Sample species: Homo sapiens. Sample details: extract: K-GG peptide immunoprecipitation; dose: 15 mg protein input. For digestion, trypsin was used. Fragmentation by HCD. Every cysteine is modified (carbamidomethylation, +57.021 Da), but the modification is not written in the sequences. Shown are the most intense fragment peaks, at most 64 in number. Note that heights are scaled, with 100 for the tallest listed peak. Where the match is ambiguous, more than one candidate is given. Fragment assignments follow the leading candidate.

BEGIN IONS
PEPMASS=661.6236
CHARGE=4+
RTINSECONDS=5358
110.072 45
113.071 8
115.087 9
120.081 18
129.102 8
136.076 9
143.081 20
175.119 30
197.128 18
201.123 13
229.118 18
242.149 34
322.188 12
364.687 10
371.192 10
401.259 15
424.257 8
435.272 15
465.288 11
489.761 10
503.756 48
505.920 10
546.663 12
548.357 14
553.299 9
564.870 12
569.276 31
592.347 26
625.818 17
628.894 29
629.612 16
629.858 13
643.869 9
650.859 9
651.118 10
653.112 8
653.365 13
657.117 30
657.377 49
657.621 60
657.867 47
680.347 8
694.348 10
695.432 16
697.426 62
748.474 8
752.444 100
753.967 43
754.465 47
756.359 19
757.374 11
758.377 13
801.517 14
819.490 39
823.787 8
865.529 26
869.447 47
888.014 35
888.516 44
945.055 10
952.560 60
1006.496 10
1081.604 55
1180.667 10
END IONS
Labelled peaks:
175.119: y1 +R
801.517: y6
401.259: y6(2+)
564.870: y9(2+) +ILT
628.894: y10(2+) +Q
697.426: y11(2+) +H
465.288: y11(3+)
753.967: y12(2+) +L
819.490: y13(2+) +M
546.663: y13(3+)
888.014: y14(2+) +H
592.347: y14(3+)
756.359: b6
869.447: b7 +L
1006.496: b8 +H
503.756: b8(2+)
569.276: b9(2+) +M
625.818: b10(2+) +L
694.348: b11(2+) +H
758.377: b12(2+) +Q
505.920: b12(3+)
823.787: b20(3+)
657.117: p-H2O(4+)
242.149: internal-QI
110.072: imm(H)
120.081: imm(F)
754.465: y12(2+) isotope
888.516: y14(2+) isotope
Matches:
  EREQNVLHMLHQILTPFLLRR 0.90
Modifications: none
Molecular formula: C118H195N37O30S
Share of listed intensity explained: 51%
Protein: Lymphoid-specific helicase (HELLS, Q9NRZ9)
Position in protein: 431-451
Protein's organism: Homo sapiens
Precursor neutral mass: 2642.465 Da
Stretches of unproven order: E1-V6, I13-T15, P16-R20